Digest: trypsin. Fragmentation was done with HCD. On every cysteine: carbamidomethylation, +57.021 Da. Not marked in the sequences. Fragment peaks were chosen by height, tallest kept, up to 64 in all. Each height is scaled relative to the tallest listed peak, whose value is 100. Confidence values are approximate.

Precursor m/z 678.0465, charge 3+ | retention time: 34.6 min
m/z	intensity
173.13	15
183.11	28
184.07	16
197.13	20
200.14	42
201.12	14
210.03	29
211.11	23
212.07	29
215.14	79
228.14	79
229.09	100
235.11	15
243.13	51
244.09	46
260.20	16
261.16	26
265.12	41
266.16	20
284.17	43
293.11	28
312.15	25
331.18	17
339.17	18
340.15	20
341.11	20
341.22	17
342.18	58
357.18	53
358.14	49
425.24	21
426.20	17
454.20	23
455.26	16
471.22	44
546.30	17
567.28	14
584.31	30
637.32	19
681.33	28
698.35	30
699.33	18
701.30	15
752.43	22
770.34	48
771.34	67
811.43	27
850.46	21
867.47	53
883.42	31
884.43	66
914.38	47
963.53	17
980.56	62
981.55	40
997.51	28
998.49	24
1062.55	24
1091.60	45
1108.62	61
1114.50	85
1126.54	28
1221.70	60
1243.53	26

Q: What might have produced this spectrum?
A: INEINNLIQIDNIQIHK (confidence 99%)

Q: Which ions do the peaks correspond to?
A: {"200.14": "a2", "211.11": "b2-NH3", "228.14": "b2", "266.16": "y2-H2O", "284.17": "y2", "339.17": "b3-H2O", "340.15": "b3-NH3", "341.22": "int. NLI", "342.18": "int. INN", "357.18": "b3", "425.24": "y7-H2O 2+", "455.26": "int. INNL", "471.22": "int. NEIN", "546.30": "y9-NH3 2+", "567.28": "b5-NH3", "584.31": "b5", "681.33": "b6-NH3", "698.35": "b6", "752.43": "y6", "811.43": "b7", "867.47": "y7", "963.53": "y8-NH3", "980.56": "y8", "1091.60": "y9-NH3", "1108.62": "y9", "1221.70": "y10"}

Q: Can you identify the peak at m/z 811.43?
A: m/z 811.43 is b7: the first 7 residues (INEINNL), charge 1+.

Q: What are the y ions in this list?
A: y2, y6, y7, y8, y9 and y10.

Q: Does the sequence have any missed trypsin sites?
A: No missed cleavages.